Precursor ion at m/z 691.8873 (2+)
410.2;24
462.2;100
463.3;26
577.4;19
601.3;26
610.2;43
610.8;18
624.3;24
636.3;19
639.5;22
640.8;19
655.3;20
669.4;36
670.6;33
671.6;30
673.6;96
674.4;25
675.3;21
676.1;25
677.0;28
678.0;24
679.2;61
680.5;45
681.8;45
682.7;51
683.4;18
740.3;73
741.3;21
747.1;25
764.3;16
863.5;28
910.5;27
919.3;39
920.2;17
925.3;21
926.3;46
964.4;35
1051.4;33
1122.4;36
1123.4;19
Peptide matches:
* YPASTVQILGAEK[+6.0201] [0.99]
Precursor error: +3.7 ppm | Intensity explained: 27% | Bond coverage: 8 of 12 | Protein's organism: Mus musculus | Precursor neutral mass: 1381.760 Da
Fragment ions:
410.2;24 y4
462.2;100 unassigned
463.3;26 unassigned
577.4;19 unassigned
601.3;26 b6-H2O or y12-H2O^2
610.2;43 y12^2
610.8;18 unassigned
624.3;24 unassigned
636.3;19 y6
639.5;22 unassigned
640.8;19 unassigned
655.3;20 unassigned
669.4;36 unassigned
670.6;33 unassigned
671.6;30 unassigned
673.6;96 unassigned
674.4;25 unassigned
675.3;21 unassigned
676.1;25 unassigned
677.0;28 unassigned
678.0;24 unassigned
679.2;61 unassigned
680.5;45 unassigned
681.8;45 unassigned
682.7;51 prec-H2O^2
683.4;18 unassigned
740.3;73 unassigned
741.3;21 unassigned
747.1;25 b7
764.3;16 y7
863.5;28 y8
910.5;27 unassigned
919.3;39 unassigned
920.2;17 unassigned
925.3;21 unassigned
926.3;46 unassigned
964.4;35 y9
1051.4;33 y10
1122.4;36 y11
1123.4;19 y11+i

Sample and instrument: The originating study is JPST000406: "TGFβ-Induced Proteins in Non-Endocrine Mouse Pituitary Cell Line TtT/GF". Organism(s): Mus musculus. Sample conditions: strain: TtT/GF; material: cultured cells; silac mix: vehicle (light) and SB431542 TGFβ receptor I inhibitor (heavy); fraction: fraction 12. Digestion: trypsin. Data acquired on LTQ Orbitrap. Fragments were measured at unit resolution, so match them within 0.5 m/z.